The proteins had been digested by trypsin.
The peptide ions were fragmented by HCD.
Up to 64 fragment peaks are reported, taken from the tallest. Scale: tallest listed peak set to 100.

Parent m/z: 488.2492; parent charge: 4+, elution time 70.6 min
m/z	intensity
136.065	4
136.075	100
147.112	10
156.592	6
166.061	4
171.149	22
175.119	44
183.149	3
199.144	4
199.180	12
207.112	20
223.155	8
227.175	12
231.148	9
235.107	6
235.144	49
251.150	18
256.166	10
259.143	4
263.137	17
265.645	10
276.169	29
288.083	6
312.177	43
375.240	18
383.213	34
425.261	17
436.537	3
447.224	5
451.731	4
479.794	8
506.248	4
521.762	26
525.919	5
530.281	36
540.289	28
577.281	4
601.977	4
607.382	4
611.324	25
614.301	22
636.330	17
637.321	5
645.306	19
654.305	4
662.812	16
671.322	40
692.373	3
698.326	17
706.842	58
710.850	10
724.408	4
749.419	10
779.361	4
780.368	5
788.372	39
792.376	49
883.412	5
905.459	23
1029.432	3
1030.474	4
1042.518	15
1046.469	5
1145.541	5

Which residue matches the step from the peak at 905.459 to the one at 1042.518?
The separation is 137.059, consistent with histidine (H) at residue mass 137.059.

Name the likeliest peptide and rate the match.
FKVYANGQHLFDFAHR
Reliability: 99%

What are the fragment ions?
- 136.075: immonium Y
- 156.592: y2^2
- 175.119: y1
- 207.112: int(YA-CO)
- 223.155: int(HL-CO)
- 235.107: int(YA)
- 235.144: int(VY-CO)
- 251.150: int(HL)
- 259.143: b2-NH3
- 263.137: int(VY)
- 265.645: y4^2
- 276.169: b2
- 312.177: y2
- 375.240: b3
- 383.213: y3
- 521.762: y8^2
- 525.919: y13^3
- 530.281: y4
- 577.281: y9-NH3^2
- 614.301: y10^2
- 645.306: y5
- 662.812: y11-NH3^2
- 671.322: y11^2
- 698.326: y12-NH3^2
- 706.842: y12^2
- 710.850: b12^2
- 779.361: y13-H2O^2
- 788.372: y13^2
- 792.376: y6
- 905.459: y7
- 1042.518: y8

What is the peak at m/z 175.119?
The peak at m/z 175.119 is assigned to y1, which represents the last residue (R), charge 1+.